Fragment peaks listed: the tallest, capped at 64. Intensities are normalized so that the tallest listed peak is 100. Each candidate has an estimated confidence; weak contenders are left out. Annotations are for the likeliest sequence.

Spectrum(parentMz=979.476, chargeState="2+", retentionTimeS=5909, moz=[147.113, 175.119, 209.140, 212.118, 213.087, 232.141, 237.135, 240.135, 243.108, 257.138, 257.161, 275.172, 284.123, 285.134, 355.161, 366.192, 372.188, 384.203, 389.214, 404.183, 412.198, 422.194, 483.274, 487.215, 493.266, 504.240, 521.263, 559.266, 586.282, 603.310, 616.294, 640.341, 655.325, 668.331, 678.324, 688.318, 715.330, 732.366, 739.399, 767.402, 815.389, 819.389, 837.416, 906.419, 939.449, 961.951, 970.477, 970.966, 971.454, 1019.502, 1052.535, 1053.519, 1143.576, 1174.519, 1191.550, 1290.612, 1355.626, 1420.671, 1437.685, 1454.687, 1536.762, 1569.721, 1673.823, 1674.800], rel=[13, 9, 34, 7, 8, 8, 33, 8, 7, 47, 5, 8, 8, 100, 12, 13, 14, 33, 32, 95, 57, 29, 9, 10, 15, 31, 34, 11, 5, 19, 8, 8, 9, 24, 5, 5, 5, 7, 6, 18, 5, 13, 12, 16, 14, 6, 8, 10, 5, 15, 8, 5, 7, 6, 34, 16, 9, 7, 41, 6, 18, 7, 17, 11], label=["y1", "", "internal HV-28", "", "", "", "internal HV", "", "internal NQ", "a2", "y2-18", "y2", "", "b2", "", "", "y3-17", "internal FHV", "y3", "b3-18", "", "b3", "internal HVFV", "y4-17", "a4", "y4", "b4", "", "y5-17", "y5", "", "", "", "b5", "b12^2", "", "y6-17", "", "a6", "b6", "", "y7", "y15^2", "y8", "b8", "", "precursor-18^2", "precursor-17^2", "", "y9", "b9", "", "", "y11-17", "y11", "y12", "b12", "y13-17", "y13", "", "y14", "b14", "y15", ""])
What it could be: {"HFHVFVGDLSSEVDNQK": "99%"}
PTMs: none
Molecular formula: C87H128N24O28
Monoisotopic mass: 1956.9330 Da
Matched intensity: 80%
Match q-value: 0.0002

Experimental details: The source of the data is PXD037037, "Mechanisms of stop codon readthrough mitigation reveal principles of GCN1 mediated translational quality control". Organisms in this study: Caenorhabditis elegans and Homo sapiens. Protease used: trypsin. Which instrument and fragmentation? Q Exactive HF and HCD.